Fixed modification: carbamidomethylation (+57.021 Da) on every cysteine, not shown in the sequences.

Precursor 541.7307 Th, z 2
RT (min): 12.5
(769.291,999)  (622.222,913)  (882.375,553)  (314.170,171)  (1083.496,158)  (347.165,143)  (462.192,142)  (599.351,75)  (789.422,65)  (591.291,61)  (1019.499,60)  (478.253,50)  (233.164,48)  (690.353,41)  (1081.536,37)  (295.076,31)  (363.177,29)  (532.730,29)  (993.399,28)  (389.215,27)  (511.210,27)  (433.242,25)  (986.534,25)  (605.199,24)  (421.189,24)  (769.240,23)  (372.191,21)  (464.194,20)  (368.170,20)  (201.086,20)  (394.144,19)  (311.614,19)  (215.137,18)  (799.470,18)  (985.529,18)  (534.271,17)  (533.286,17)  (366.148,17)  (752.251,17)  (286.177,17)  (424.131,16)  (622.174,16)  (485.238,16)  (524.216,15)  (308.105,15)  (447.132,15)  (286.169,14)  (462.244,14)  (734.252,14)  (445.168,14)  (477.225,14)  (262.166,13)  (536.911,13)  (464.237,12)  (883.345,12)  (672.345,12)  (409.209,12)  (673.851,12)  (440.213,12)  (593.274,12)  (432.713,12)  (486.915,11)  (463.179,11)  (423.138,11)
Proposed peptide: AELFCDGDR
Probability: 99%
Elemental formula: C44H67N13O17S
Calculated mass: 1081.4499 Da
Matched intensity: 71%
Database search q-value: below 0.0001
Fragment ions: 201.09 b2 | 286.18 a3 | 308.11 int(FC) | 311.61 y5++ | 314.17 b3 | 347.17 y3 | 421.19 int(LFC) | 445.17 y4-NH3 | 462.19 y4 | 532.73 precursor-H2O++ | 605.20 y5-NH3 | 622.22 y5 | 769.29 y6 | 882.38 y7 | 993.40 y8-H2O

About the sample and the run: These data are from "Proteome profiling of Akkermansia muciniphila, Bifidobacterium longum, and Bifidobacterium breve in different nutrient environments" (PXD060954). Sample from Akkermansia muciniphila ATCC BAA-835. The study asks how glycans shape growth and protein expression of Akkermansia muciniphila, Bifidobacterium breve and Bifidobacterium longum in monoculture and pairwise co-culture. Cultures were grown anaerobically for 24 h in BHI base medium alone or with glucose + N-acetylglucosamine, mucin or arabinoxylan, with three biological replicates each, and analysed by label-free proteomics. Recorded for this sample: strain: ATCC BAA-835; treatment: monoculture; medium: BHI base medium; material: cell pellet; time: 24 h. Proteins were proteolysed with trypsin. Which instrument? timsTOF Pro.